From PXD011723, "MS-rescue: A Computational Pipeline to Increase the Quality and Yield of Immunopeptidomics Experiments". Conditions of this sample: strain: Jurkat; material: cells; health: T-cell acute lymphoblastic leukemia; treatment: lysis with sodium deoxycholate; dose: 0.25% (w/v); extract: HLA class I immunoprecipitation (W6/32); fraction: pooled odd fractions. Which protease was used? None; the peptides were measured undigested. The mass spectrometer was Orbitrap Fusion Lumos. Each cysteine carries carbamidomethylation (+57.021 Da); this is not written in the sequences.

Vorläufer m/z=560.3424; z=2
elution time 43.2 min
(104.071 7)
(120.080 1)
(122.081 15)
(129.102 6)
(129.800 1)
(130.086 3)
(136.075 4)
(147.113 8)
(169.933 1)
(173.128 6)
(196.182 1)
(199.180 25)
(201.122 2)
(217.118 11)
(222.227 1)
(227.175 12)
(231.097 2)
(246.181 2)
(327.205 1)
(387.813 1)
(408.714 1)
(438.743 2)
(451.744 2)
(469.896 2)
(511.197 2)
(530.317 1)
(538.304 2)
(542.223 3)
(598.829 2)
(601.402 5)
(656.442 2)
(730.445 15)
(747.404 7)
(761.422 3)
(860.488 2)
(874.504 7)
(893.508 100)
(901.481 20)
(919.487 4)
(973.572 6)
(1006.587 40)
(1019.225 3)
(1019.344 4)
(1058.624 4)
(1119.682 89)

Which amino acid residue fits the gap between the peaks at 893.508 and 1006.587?
A residue mass of 113.084, that of leucine or isoleucine (L/I), matches the observed gap of 113.079.

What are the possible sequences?
1. LLYEKNLVK (confidence 99%)

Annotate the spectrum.
y1	147.113
y2	246.181
y5	601.402
y6	730.445
y7	893.508
y8	1006.587
b2	227.175
b6	761.422
b7	874.504
b8	973.572
y1-H2O	129.102
y1-NH3	130.086
y7-NH3^2+	438.743
a2	199.180
precursor	1119.682
int(NLV)	327.205
imm. Y	136.075